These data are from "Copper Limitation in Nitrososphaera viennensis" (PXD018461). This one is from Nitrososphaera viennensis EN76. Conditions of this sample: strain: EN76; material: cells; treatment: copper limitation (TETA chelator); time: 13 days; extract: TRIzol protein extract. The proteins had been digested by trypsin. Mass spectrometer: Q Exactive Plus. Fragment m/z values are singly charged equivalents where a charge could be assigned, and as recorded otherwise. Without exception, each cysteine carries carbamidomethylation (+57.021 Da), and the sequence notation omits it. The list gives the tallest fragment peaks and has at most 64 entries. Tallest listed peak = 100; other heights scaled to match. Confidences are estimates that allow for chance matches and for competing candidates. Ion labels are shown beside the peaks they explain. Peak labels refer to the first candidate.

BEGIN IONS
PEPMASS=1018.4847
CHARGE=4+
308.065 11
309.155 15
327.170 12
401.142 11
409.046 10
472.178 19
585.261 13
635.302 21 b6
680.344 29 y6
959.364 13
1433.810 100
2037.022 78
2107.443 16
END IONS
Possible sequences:
1) AFDTSLIEPGATATIDTSAIEAGAHDYYCIVHPFMTGK	tentative, 60%
2) something unlisted	tentative, 40%